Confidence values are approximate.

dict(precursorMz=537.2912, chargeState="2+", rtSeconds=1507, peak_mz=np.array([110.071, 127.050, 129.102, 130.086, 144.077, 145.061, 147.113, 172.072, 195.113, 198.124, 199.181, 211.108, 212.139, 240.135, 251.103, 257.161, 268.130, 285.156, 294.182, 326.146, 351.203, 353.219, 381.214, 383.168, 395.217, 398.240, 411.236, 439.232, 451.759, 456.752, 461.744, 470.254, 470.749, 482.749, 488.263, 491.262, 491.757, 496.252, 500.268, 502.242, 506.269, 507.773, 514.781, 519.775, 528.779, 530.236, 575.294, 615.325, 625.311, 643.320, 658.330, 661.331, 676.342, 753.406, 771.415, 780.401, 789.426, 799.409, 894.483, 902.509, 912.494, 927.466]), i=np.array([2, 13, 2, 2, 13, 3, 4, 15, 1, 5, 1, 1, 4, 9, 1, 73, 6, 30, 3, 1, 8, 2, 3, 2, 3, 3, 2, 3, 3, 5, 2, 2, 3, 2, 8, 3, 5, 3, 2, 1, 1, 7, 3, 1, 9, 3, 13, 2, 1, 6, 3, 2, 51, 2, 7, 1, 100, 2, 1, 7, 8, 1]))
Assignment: [+57.0215]-NLLTSHGFK (75%)
Precursor neutral mass: 1072.568 Da
Assigned peaks: 789.426 -> y7, 257.161 -> a2, 676.342 -> y6, 285.156 -> b2, 172.072 -> b1, 575.294 -> y5, 144.077 -> a1, 528.779 -> p-NH3++, 351.203 -> y3, 488.263 -> y4, 771.415 -> y7-H2O, 902.509 -> y8, 268.130 -> b2-NH3, 147.113 -> y1, 451.759 -> y8++, 395.217 -> y7++, 658.330 -> y6-H2O, 294.182 -> y2, 439.232 -> LTSH internal, 381.214 -> b3-NH3, 398.240 -> b3, 129.102 -> y1-H2O, 383.168 -> TSHG internal, 470.254 -> y4-H2O, 110.071 -> Imm-H, 130.086 -> y1-NH3, 326.146 -> TSH internal, 927.466 -> b8, 780.401 -> b7

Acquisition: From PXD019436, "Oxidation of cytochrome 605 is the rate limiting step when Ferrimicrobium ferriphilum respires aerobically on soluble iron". Biological source: Ferrimicrobium acidiphilum DSM 19497. The sample: run type: fraction series; strain: DSM 19497; material: cells; fraction: basic reverse phase fraction 10. The peptides result from digestion with trypsin. The mass spectrometer used was Orbitrap Fusion, with HCD as the fragmentation method.